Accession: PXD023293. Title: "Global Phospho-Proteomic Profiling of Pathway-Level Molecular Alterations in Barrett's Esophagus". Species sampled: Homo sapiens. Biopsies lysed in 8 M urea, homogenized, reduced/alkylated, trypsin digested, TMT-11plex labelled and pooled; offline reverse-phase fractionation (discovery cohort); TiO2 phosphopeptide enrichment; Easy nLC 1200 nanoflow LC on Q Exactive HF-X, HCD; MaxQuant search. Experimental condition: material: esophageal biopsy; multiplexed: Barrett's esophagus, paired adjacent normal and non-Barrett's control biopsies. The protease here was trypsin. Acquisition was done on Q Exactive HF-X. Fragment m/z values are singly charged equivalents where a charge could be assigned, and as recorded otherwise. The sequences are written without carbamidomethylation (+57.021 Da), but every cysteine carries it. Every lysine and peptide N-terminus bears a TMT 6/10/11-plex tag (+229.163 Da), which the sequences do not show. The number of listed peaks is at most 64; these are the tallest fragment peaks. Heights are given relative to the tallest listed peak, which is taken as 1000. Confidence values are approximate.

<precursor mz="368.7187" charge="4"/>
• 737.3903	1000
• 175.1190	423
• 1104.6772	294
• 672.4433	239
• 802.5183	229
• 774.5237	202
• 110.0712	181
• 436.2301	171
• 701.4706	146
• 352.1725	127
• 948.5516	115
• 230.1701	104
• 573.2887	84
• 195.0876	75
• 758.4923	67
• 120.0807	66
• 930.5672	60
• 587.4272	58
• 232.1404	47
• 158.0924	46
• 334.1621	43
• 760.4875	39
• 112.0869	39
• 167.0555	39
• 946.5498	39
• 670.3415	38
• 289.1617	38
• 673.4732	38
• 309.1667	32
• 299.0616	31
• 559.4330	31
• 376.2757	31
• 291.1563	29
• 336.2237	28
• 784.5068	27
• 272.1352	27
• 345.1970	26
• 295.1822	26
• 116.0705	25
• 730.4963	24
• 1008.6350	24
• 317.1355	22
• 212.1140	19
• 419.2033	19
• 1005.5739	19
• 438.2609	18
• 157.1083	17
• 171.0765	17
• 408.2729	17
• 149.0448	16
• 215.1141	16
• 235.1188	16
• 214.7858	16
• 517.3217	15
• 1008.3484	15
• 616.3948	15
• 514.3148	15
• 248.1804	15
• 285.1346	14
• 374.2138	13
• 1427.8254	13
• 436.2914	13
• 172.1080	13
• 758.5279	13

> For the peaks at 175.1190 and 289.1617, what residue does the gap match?
Subtraction gives 114.0427, which matches the residue mass of asparagine (N) (114.0429).

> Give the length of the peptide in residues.
Residue count: 8.

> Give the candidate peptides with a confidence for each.
KNTPHFNR (secure, 99%)

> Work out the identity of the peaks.
110.0712 (immonium H), 112.0869 (immonium R-NH3), 120.0807 (immonium F), 157.1083 (y1-H2O), 158.0924 (y1-NH3), 175.1190 (y1), 230.1701 (cleaved tag), 272.1352 (y2-NH3), 289.1617 (y2), 419.2033 (y3-NH3), 436.2301 (y3), 559.4330 (a1), 573.2887 (y4), 587.4272 (b1), 670.3415 (y5), 673.4732 (a2), 701.4706 (b2), 774.5237 (a3), 784.5068 (b3-H2O), 802.5183 (b3)

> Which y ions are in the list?
y1, y2, y3, y4 and y5.